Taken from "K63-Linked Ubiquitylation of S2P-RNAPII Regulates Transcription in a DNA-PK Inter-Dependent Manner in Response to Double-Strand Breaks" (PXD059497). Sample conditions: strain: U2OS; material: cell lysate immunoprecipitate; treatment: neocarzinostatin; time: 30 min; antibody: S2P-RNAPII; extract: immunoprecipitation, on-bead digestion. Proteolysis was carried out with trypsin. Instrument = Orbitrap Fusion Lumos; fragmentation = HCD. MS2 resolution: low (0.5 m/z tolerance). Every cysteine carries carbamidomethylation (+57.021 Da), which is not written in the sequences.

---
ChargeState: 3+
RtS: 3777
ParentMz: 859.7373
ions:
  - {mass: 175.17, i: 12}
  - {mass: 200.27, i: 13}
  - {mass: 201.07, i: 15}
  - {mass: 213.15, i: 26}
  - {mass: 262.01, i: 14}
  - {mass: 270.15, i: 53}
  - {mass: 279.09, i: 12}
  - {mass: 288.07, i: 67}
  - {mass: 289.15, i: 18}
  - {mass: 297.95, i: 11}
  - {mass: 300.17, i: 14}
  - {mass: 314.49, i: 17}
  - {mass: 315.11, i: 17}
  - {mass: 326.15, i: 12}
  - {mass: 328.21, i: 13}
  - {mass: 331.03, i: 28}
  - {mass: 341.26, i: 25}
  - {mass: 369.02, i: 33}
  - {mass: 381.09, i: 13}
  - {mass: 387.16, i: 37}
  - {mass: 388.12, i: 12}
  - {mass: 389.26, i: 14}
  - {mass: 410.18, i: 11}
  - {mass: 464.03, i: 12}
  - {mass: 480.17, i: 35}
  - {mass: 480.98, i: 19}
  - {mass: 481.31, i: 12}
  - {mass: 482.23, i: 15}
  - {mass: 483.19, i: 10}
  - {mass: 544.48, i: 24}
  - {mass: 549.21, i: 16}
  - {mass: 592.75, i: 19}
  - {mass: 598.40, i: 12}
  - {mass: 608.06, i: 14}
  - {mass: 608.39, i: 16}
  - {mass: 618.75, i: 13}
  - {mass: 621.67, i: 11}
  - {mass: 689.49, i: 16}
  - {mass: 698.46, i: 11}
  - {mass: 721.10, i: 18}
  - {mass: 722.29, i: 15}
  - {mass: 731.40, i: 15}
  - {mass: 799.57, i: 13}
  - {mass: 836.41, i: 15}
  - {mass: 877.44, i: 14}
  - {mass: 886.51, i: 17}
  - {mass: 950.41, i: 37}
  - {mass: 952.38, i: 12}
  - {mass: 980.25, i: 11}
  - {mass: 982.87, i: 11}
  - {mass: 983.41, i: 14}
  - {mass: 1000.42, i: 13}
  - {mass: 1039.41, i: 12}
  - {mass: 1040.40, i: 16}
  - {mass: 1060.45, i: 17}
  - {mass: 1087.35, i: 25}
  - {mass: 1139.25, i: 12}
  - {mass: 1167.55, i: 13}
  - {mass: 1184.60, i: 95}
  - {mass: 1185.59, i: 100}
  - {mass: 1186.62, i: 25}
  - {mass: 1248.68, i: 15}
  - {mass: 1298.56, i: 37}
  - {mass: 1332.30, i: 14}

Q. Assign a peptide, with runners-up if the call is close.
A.
1. ADTVIIYDSDWNPHNDIQAFSR (confidence 99%)

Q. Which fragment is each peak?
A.
y1	175.17
y2	262.01
b3-H2O	270.15
b3	288.07
b4-H2O	369.02
b4	387.16
b4 iso1	388.12
y4	480.17
y10++	592.75
y5	608.39
y7	836.41
y8	950.41
y16++	983.41
y17++	1039.41
b18-H2O++	1040.40
y10-NH3	1167.55
y10	1184.60
y11	1298.56